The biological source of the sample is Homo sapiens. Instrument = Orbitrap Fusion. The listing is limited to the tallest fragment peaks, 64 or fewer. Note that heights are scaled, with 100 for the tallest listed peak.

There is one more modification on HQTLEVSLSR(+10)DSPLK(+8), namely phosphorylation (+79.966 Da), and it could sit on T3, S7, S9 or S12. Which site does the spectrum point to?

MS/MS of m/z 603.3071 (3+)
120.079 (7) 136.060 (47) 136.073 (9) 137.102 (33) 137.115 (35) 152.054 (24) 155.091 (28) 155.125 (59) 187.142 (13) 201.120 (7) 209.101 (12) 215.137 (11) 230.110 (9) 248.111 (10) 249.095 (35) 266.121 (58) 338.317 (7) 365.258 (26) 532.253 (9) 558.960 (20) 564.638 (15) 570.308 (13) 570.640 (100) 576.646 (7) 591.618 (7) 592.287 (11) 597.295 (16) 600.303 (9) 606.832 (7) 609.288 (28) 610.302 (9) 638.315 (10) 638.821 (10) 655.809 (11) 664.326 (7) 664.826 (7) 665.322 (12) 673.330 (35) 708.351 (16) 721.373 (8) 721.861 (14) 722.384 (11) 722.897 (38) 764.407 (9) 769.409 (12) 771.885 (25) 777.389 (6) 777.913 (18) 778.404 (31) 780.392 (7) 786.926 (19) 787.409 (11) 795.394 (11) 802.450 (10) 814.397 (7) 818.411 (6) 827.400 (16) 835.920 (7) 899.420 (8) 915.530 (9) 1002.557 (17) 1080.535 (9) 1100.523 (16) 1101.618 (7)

S12 is the site: HQTLEVSLSR(+10)DS(ph)PLK(+8). The signal assigned to y4 at 532.253 and b11²⁺ at 638.821 is compatible with S12 and not with S9. Fits S12, not S7: y4 at 532.253, b11²⁺ at 638.821 and b7 at 795.394. The signal assigned to b5 at 609.288, b6 at 708.351 and y9 at 1100.523 is compatible with S12 and not with T3.

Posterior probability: 98%
Ion assignments:
y1-H2O: 137.12
y1: 155.13
TL-CO internal: 187.14
SL internal: 201.12
TL internal: 215.14
QT internal: 230.11
b2-H2O: 248.11
b2-NH3: 249.10
b2: 266.12
y3: 365.26
y4: 532.25
precursor-H3PO4³⁺: 570.64
precursor-H2O³⁺: 597.30
y10²⁺: 600.30
b5: 609.29
b5 isotope: 610.30
b11²⁺: 638.82
y11-H2O²⁺: 655.81
y11²⁺: 664.83
b12-H3PO4²⁺: 673.33
b6: 708.35
y12²⁺: 721.37
b13-H3PO4²⁺: 721.86
y13-H3PO4²⁺: 722.90
y13²⁺: 771.89
b7-H2O: 777.39
b14-H3PO4²⁺: 778.40
y14-H3PO4²⁺: 786.93
b7: 795.39
y7-H3PO4: 802.45
b14²⁺: 827.40
y14²⁺: 835.92
y8-H3PO4: 915.53
y9-H3PO4: 1002.56
y9: 1100.52
y10-H3PO4: 1101.62